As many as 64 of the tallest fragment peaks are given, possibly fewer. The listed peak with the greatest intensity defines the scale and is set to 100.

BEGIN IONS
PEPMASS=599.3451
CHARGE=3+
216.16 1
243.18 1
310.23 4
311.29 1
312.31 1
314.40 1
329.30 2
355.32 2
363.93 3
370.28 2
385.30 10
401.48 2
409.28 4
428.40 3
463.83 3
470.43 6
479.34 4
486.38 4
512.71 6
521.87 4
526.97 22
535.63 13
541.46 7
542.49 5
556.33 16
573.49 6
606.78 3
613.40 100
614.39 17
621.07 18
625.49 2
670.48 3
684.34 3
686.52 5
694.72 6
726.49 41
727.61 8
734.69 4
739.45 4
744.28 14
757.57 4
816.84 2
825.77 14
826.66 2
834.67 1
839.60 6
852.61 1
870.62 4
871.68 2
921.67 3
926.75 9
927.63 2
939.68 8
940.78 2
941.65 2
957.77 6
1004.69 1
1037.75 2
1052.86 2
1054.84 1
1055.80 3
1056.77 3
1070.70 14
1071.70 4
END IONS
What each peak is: 310.23 = y2 | 363.93 = y6^2 | 409.28 = y3 | 428.40 = b4 | 463.83 = y8^2 | 479.34 = b9^2 | 526.97 = b10-18^2 | 535.63 = b10^2 | 541.46 = b5 | 556.33 = y4 | 613.40 = y5 | 614.39 = y5+i | 621.07 = b12^2 | 670.48 = b6 | 694.72 = b13^2 | 726.49 = y6 | 727.61 = y6+i | 739.45 = b7-18 | 744.28 = b14^2 | 757.57 = b7 | 825.77 = b15^2 or y15-18^2 | 839.60 = y7 | 870.62 = b8 | 871.68 = b8+i | 926.75 = y8 | 927.63 = y8+i | 939.68 = b9-18 | 940.78 = b9-18+i | 957.77 = b9 | 1070.70 = b10 | 1071.70 = b10+i
Matches: {"KALDLESLSLLGFVYK": "99%"}
Molecular formula: C85H138N18O24
Theoretical neutral mass: 1795.0131 Da
Mass error: +0.2 ppm
Cleavages seen: 11 of 15
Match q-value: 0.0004
From protein: Antiviral innate immune response effector IFIT1 (IFIT1, P09914)
Precursor neutral mass: 1795.013 Da
Order taken from the database: K1-D4, Y15-K16

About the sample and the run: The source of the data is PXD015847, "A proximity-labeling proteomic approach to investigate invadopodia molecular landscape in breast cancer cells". The origin of the sample is Homo sapiens. The sample: strain: MDA-MB-231; material: cells; extract: avidin pulldown of biotinylated proteins. The protease here was trypsin. Measured on LTQ Orbitrap Velos. Fragments were measured at unit resolution, so match them within 0.5 m/z.